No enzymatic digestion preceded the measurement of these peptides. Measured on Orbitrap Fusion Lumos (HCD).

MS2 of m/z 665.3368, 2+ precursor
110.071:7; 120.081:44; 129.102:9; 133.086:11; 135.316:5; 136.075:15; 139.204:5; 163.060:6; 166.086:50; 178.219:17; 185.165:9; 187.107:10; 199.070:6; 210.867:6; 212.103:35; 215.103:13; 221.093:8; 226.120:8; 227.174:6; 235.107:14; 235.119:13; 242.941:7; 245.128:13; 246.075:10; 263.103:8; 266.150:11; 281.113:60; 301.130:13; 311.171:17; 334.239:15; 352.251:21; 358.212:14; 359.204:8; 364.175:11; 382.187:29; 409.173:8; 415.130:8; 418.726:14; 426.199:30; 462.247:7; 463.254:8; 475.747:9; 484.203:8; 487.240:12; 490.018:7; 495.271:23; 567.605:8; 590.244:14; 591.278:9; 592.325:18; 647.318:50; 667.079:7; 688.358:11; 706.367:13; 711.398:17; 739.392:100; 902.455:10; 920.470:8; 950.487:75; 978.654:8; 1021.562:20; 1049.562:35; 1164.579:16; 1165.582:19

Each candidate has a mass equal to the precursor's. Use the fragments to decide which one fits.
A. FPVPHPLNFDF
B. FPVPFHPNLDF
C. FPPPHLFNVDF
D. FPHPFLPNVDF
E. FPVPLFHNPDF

FPHPFLPNVDF, option D.

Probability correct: 98%
Annotation: imm. H (110.071), imm. F (120.081), y1 (166.086), int. VD-CO (187.107), int. PN (212.103), int. VD (215.103), int. PH (235.119), b2 (245.128), y2-H2O (263.103), y2 (281.113), int. PNV (311.171), int. PFL (358.212), b3-H2O (364.175), b3 (382.187), b7^2 (418.726), int. PNVD (426.199), b8^2 (475.747), int. HPFL (495.271), y5 (591.278), int. PHPFL (592.325), a6 (711.398), b6 (739.392), b8 (950.487), a9 (1021.562), b9 (1049.562), b10 (1164.579), b10+i (1165.582)